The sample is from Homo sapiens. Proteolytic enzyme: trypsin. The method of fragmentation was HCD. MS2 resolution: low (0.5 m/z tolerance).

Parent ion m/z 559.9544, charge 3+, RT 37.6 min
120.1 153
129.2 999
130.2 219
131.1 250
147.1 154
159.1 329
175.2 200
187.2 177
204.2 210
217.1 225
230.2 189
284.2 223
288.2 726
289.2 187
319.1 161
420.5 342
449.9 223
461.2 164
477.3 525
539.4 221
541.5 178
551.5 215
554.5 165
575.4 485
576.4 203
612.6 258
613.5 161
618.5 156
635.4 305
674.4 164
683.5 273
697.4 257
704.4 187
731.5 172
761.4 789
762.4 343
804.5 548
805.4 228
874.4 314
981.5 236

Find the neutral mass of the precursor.
1676.841 Da, found by subtracting 1.00728 from the m/z and multiplying the difference by 3.

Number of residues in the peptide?
16 residues long.

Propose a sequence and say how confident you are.
KTPFNTDLGENSGIGK
Match confidence: 99%

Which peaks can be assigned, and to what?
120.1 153 imm. F
129.2 999 y1-H2O
130.2 219 unassigned
131.1 250 unassigned
147.1 154 y1
159.1 329 y3++
175.2 200 unassigned
187.2 177 y2-NH3
204.2 210 y2
217.1 225 unassigned
230.2 189 b2
284.2 223 unassigned
288.2 726 y6++
289.2 187 unassigned
319.1 161 unassigned
420.5 342 unassigned
449.9 223 unassigned
461.2 164 y5
477.3 525 unassigned
539.4 221 unassigned
541.5 178 unassigned
551.5 215 unassigned
554.5 165 unassigned
575.4 485 y6
576.4 203 y6 iso1
612.6 258 unassigned
613.5 161 unassigned
618.5 156 unassigned
635.4 305 unassigned
674.4 164 unassigned
683.5 273 unassigned
697.4 257 unassigned
704.4 187 y7
731.5 172 unassigned
761.4 789 y8
762.4 343 y8 iso1
804.5 548 b7
805.4 228 b7 iso1
874.4 314 y9
981.5 236 unassigned

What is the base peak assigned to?
That's y1-H2O at m/z 129.2, in other words the last residue (K), charge 1+ after loss of water.

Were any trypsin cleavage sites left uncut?
The chain stayed uncut after K1, which makes 1.

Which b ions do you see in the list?
b2 and b7.

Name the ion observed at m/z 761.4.
The ion at m/z 761.4 is y8, corresponding to the last 8 residues (GENSGIGK), charge 1+.